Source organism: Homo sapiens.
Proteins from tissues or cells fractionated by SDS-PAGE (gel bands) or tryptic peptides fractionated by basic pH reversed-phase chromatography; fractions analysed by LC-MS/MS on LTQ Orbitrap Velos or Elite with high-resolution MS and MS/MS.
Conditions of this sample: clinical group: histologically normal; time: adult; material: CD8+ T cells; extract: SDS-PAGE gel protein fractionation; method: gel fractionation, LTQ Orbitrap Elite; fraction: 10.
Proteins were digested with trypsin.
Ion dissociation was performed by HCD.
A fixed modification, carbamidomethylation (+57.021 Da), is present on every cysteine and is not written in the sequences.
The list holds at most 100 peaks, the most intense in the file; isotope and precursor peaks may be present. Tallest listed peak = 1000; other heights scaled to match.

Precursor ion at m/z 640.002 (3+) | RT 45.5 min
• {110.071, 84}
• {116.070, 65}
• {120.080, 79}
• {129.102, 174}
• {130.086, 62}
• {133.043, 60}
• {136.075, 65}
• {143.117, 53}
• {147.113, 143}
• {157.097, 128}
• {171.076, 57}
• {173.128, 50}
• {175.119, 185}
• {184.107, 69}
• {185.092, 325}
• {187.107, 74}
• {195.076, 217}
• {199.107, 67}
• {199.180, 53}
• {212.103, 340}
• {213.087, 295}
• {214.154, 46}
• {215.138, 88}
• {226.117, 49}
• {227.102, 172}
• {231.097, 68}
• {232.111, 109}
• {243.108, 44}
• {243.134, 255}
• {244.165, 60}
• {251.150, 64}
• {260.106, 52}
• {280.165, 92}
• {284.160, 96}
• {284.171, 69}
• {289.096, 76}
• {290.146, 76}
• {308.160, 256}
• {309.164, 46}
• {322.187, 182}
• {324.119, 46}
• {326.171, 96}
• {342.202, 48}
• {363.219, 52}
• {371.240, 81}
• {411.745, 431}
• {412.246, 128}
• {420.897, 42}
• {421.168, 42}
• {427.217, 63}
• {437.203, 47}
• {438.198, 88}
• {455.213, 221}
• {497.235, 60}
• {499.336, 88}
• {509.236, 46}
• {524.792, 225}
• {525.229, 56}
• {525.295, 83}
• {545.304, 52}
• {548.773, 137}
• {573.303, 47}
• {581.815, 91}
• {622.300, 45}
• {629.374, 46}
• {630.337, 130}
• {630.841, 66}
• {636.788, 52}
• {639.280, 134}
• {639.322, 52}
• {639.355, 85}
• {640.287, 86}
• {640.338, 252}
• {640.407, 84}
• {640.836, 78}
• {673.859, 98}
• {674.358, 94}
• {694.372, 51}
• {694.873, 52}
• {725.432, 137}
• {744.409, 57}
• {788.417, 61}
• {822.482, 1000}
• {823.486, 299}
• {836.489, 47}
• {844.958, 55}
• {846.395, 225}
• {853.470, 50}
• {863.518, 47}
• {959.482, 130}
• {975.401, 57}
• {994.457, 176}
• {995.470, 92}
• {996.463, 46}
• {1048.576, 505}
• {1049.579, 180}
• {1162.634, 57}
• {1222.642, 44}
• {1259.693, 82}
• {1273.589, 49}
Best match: (ac)-TSLEVSPNPEPPEKPVR
Match probability: 99%
Elemental formula: C84H136N22O29 | Explained intensity: 43% | Cleavages seen: 10 of 16 | Protein match: Bridging integrator 2 (BIN2, Q9UBW5) | Residues: 461-477 | Species: Homo sapiens | Precursor neutral mass: 1916.984 Da | Residues whose order the peaks leave open: T1-S2, L3-V5, P9-E10, P12-E13, P15-V16
Explained peaks:
116.070 → a1
175.119 → y1
213.087 → b2-H2O
231.097 → b2
284.160 → int. VSP
326.171 → b3-H2O
342.202 → int. LEV
363.219 → y6²⁺
371.240 → y3
411.745 → y7²⁺
412.246 → y7²⁺ M+1
438.198 → int. PNPE
455.213 → b4-H2O
499.336 → y4
524.792 → y9²⁺
525.295 → y9²⁺ M+1
573.303 → y10-NH3²⁺
581.815 → y10²⁺
630.337 → y11²⁺
630.841 → y11²⁺ M+1
673.859 → y12²⁺
674.358 → y12²⁺ M+1
725.432 → y6
822.482 → y7
823.486 → y7 M+1
1048.576 → y9
1049.579 → y9 M+1
1162.634 → y10
1273.589 → b12-NH3